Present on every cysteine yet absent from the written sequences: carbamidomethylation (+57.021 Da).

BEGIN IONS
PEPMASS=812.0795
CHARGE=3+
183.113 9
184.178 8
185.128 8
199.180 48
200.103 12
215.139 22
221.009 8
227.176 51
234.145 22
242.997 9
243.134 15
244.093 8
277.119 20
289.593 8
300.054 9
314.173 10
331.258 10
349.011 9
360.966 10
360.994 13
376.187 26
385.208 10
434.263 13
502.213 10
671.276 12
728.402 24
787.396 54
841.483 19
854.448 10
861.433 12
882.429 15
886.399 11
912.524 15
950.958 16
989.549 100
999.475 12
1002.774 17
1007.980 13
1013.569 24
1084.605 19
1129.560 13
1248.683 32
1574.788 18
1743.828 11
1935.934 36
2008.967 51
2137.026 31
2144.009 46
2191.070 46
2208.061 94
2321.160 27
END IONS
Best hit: LLAQGETFPQNEATALFFSISK and a sodium ion in place of a proton (+21.982 Da), position not fixed by the fragments
Reliability: 0.90
Taxon: Saccharomyces cerevisiae
Precursor neutral mass: 2433.217 Da
Annotation:
185.128 → int LA
199.180 → a2
200.103 → int AQ
227.176 → b2
234.145 → y2
434.263 → y4
728.402 → y6
841.483 → y7
861.433 → y15++
912.524 → y8
1013.569 → y9
1084.605 → y10
1574.788 → y14
2008.967 → y18
2137.026 → y19
2208.061 → y20
2321.160 → y21

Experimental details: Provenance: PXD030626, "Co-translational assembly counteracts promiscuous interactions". Sampled organism(s): Saccharomyces cerevisiae. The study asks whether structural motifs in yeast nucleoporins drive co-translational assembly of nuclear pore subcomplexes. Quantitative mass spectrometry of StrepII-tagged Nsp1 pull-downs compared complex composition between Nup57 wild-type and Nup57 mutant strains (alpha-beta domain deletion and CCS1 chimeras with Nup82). Sample conditions: material: affinity pull-down eluate. Cleaved with trypsin. Acquisition was done on Orbitrap Fusion Lumos. Peaks come from MaxQuant's processed lists, in which most multiply charged fragments are given as 1+.